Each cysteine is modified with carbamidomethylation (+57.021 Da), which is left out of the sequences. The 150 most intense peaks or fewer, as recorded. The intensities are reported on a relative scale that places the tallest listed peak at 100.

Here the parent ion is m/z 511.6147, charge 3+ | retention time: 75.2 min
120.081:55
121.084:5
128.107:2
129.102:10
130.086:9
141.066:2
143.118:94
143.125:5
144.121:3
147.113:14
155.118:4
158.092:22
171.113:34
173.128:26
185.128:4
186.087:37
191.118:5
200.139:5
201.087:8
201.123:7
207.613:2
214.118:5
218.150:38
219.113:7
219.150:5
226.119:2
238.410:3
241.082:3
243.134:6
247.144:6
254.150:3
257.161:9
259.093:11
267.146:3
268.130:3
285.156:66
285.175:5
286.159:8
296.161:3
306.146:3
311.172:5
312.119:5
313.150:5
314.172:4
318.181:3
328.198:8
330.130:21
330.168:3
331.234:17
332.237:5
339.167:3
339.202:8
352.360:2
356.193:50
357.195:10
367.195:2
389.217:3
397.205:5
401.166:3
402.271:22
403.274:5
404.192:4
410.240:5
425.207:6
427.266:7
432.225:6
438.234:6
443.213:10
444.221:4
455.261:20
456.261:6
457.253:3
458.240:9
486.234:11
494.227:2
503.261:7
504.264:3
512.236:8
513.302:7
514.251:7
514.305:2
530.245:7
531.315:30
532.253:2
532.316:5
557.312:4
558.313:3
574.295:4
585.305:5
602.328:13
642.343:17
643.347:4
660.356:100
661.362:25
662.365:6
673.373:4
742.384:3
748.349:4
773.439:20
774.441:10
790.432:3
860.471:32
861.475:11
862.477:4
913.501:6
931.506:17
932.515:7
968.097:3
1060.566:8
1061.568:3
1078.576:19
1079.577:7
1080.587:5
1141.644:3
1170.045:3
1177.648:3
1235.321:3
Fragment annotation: 660.356 (y6), 143.118 (a2), 285.156 (b3), 120.081 (imm(F)), 356.193 (b4), 218.150 (y2), 186.087 (NA internal), 171.113 (b2), 860.471 (y8), 531.315 (y5), 661.362 (y6 isotope), 402.271 (y4), 158.092 (NA-CO internal), 330.130 (EEA internal), 773.439 (y7), 455.261 (b5), 1078.576 (y10), 331.234 (y3), 931.506 (y9), 642.343 (y6-H2O), 147.113 (y1), 602.328 (b6), 259.093 (EE internal), 861.475 (y8 isotope), 129.102 (y1-H2O), 357.195 (b4 isotope), 774.441 (y7 isotope), 443.213 (IEEA internal), 257.161 (a3), 130.086 (y1-NH3), 201.087 (EA internal), 328.198 (a4), 1060.566 (y10-H2O), 286.159 (b3 isotope), 427.266 (a5), 932.515 (y9 isotope), 1079.577 (y10 isotope), 513.302 (y5-H2O), 201.123 (y2-NH3), 219.113 (FA internal), 913.501 (y9-H2O), 456.261 (b5 isotope), 432.225 (NAVF internal), 243.134 (IE internal), 662.365 (y6 2nd isotope), 247.144 (VF internal), 438.234 (b5-NH3), 191.118 (FA-CO internal), 200.139 (y2-H2O), 403.274 (y4 isotope), 219.150 (VF-CO internal), 312.119 (EEA-H2O internal), 214.118 (VN internal), 532.316 (y5 isotope), 332.237 (y3 isotope), 1080.587 (y10 2nd isotope), 121.084 (imm(F) isotope), 585.305 (b6-NH3), 643.347 (y6-H2O isotope), 314.172 (EAL internal), 185.128 (AL internal), 444.221 (IEEA internal isotope), 862.477 (y8 2nd isotope), 339.167 (b4-NH3), 144.121 (a2 isotope), 1061.568 (y10-H2O isotope), 241.082 (EE-H2O internal), 742.384 (b8-H2O), 1177.648 (y11), 306.146 (FAS internal), 318.181 (AVF internal), 389.217 (AVFA internal), 267.146 (b3-H2O), 296.161 (EAL-H2O internal), 330.168 (SIE internal), 268.130 (b3-NH3), 457.253 (y9-H2O++), 514.305 (y5-H2O isotope)
Shortlist:
1. AVNAVFASIEEALAK	almost certain
Mods: none
Elemental formula: C69H113N17O22
Monoisotopic mass: 1531.8246 Da
Precursor error: -1.5 ppm
Explained intensity: 85%
Backbone bonds with an ion: 13 of 14
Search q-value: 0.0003
Stretches of unproven order: A1-V2

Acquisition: The protease used was trypsin. Spectra were acquired by HCD fragmentation; the instrument was Orbitrap Exploris 480.